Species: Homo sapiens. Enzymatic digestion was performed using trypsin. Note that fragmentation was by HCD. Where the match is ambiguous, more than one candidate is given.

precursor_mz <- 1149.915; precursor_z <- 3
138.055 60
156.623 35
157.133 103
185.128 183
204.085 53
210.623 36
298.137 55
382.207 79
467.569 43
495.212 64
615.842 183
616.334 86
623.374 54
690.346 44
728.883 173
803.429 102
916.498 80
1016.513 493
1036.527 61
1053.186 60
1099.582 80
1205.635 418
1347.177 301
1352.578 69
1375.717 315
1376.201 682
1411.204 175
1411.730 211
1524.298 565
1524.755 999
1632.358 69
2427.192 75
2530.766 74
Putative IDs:
1. ALSQPEAGPGEPDQLTASLQPEPPAPARPSAGGPR as its M+1 isotope, probability 0.60
Neutral mass: 3446.723 Da (M+1 peak)
Annotation: 157.133 -> a2, 185.128 -> b2, 298.137 -> int. PEA, 382.207 -> b4-18, 615.842 -> y13^2, 728.883 -> y15^2, 1099.582 -> y22^2, 1205.635 -> y24^2, 1347.177 -> y27^2, 1411.204 -> y29^2